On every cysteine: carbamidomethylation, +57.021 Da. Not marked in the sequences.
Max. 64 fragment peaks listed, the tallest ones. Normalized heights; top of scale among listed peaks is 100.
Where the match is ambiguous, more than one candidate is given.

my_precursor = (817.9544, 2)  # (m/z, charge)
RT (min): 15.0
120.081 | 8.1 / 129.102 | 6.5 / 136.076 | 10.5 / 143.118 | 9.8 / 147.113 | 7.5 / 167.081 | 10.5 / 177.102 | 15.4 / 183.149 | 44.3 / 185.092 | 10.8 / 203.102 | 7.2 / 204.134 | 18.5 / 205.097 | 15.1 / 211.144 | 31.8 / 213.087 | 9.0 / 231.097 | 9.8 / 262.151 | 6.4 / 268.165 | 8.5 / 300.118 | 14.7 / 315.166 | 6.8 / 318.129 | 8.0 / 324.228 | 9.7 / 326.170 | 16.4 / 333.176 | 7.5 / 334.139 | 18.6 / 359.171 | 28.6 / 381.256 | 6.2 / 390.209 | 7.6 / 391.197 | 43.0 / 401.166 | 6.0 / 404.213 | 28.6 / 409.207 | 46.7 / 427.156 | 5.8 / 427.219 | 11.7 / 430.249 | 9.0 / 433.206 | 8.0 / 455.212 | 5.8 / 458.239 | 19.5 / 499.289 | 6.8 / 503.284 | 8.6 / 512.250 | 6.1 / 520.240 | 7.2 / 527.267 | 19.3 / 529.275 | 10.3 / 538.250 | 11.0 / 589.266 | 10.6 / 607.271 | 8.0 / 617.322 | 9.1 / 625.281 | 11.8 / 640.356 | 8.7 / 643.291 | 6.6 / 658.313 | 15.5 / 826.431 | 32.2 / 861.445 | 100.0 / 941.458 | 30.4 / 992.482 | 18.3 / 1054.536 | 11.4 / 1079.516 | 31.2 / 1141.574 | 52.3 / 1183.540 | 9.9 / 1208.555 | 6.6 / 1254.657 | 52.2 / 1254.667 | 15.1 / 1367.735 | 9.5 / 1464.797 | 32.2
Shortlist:
* GIPILSLDWLHQSR - confident, 99%
Modifications: none
Formula: C75H119N21O20
Calculated monoisotopic mass: 1633.8940 Da
Intensity explained: 27%
Bond coverage: 11 of 13
Measured neutral mass: 1633.894 Da
Fragment assignments: y9 at 1141.574, y10 at 1254.657, y6 at 826.431, y12 at 1464.797, y7 at 941.458, y4 at 527.267, y8 at 1054.536, a2 at 143.118, internal-IPI at 324.228, y11 at 1367.735, y5 at 640.356, b3 at 268.165, y3 at 390.209, y2 at 262.151

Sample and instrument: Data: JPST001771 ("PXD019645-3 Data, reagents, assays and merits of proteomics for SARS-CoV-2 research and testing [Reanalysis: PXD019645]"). The study provides deep proteomes of cell line models used in SARS-CoV-2 research (Calu-3, Caco-2, ACE2-transfected A549, Vero E6) and follows proteome changes upon SARS-CoV-2 infection of Vero E6 cells. It also builds spectral libraries for DIA and PRM assays of viral proteins. Enzymatic digestion was performed using trypsin. Measured on Orbitrap Fusion Lumos.